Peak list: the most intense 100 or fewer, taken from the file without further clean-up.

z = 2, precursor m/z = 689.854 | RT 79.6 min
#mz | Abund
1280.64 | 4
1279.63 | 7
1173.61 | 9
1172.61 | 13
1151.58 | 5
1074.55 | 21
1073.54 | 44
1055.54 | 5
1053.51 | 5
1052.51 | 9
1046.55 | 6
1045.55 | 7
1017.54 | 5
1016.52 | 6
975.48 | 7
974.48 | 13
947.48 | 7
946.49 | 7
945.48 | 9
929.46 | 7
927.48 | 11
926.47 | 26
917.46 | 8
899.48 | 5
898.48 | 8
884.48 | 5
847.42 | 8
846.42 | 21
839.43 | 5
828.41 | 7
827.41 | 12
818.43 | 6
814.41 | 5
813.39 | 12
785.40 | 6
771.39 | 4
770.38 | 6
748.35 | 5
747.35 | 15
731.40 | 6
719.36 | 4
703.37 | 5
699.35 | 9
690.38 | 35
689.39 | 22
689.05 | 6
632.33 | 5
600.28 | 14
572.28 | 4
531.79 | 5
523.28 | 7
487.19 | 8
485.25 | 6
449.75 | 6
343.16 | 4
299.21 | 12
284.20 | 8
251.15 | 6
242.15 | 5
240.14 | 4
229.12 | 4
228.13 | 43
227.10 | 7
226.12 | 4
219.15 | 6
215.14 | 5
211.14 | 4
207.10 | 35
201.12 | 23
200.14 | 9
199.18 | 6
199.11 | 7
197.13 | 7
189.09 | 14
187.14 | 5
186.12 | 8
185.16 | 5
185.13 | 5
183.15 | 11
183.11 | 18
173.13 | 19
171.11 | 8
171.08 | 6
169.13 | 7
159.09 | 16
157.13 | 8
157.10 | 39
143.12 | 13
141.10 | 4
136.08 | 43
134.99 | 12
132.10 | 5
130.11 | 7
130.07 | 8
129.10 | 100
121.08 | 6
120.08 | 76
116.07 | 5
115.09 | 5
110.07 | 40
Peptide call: VGAVDFSHLFVTS
ID confidence: 99%
Other possibilities: nothing close
Theoretical neutral mass: 1377.6929 Da
Protein match: Cytoplasmic dynein 1 intermediate chain 2 (DYNC1I2, Q13409)
Taxon: Homo sapiens
Neutral mass: 1377.693 Da
Explained peaks: 129.10: a2; 120.08: imm. F; 1073.54: b10; 228.13: b3; 110.07: imm. H; 157.10: b2; 207.10: y2; 926.47: b9; 201.12: internal VT; 1074.55: b10+i; 173.13: internal VT-28; 183.11: internal VT-18; 189.09: y2-18; 143.12: internal AV-28; 1172.61: b11; 813.39: b8; 927.48: b9+i; 1173.61: b11+i; 200.14: a3; 1052.51: y9; 487.19: internal DFSH; 171.11: internal AV; 898.48: a9; 1279.63: y12; 1045.55: a10; 130.11: a2+i; 121.08: imm. F+i; 1046.55: a10+i; 485.25: internal FSHL; 251.15: internal HL; 1151.58: y10; 703.37: y6; 1053.51: y9+i; 899.48: a9+i; 1055.54: b10-18; 1280.64: y12+i; 343.16: internal GAVD

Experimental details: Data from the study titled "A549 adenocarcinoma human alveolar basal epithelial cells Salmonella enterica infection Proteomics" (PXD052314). Organisms in this study: Escherichia coli and Homo sapiens. A549 cells infected with Salmonella enterica; MAPP proteasome-peptide isolation, proteasome pull-down and whole-cell extract; trypsin digestion for shotgun; label-free LC-MS/MS on Orbitrap Exploris 480. Sample details: strain: A549; material: cells. Protease treatment was omitted before the peptides were measured. Measured on Orbitrap Exploris 480 (HCD).